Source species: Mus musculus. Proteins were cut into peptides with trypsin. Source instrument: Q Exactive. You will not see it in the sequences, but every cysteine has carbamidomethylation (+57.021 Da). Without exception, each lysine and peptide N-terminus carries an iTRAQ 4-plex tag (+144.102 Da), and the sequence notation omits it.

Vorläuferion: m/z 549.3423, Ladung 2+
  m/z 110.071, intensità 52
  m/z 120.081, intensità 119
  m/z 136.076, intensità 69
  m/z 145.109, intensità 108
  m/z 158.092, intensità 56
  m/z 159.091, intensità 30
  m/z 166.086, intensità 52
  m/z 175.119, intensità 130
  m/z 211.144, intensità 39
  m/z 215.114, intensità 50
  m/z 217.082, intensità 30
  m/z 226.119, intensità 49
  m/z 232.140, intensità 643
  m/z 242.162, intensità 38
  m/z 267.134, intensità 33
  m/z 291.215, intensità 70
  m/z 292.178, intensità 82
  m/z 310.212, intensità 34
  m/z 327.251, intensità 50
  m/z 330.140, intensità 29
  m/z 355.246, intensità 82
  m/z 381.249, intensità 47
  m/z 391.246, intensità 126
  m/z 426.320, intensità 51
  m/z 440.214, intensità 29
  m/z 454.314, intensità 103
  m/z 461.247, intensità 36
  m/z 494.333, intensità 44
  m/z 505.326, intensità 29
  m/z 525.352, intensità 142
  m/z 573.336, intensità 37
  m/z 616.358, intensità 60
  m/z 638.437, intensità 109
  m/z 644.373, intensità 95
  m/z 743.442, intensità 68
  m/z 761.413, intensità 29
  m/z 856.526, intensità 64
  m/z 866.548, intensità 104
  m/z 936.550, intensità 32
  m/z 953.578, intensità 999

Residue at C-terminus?
R, that is, arginine.

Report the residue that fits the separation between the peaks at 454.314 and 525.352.
The step is 71.038; alanine (A) has residue mass 71.037 and matches it.

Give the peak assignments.
y1 175.12
y2 232.14
y5 573.34
y6 644.37
y7 743.44
y8 856.53
b1 242.16
b2 355.25
b3 454.31
b4 525.35
b5 638.44
b7 866.55
y1-NH3 158.09
y2-NH3 215.11
y3-NH3 330.14
a2 327.25
a3 426.32
tag ion 145.11

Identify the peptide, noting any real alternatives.
PLVALLDGR
Probability: 99%
Close rivals: none close

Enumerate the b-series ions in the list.
b1, b2, b3, b4, b5 and b7.

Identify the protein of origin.
C-terminal-binding protein 1 (Ctbp1, O88712), residues 28 to 36; the same sequence is also encoded elsewhere (other genes: 1).

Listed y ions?
y1, y2, y5, y6, y7 and y8.